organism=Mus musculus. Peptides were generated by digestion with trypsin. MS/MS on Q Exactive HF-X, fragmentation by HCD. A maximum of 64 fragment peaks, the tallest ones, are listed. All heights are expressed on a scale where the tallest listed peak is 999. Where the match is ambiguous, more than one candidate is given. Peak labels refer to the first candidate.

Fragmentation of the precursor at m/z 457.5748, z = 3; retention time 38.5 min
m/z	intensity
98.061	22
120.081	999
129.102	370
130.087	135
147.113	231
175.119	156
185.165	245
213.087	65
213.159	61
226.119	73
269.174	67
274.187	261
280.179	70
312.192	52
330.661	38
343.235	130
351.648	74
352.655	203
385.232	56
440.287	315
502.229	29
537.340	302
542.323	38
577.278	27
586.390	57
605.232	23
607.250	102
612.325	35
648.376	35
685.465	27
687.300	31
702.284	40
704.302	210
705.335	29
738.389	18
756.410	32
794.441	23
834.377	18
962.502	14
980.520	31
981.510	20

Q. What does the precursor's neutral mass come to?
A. The expression (m/z − 1.00728) × 3 evaluates to 1369.703 Da.

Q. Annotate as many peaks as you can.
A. 120.081 (imm. F) | 129.102 (y1-H2O) | 130.087 (y1-NH3) | 147.113 (y1) | 269.174 (y5++) | 343.235 (y3) | 440.287 (y4) | 537.340 (y5) | 577.278 (b4) | 612.325 (y10++) | 648.376 (y6-H2O) | 705.335 (b5) | 794.441 (y7) | 834.377 (b6) | 962.502 (y8-H2O) | 980.520 (y8)

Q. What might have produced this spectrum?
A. FDKWQEPPPVK [firm, 99%]

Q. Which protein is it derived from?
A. U4/U6 small nuclear ribonucleoprotein Prp31 (Prpf31, Q8CCF0), residues 328 to 338.

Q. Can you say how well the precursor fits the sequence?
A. theoretical_mz=457.5750; error=-0.3 ppm.

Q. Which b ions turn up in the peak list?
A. b4, b5 and b6.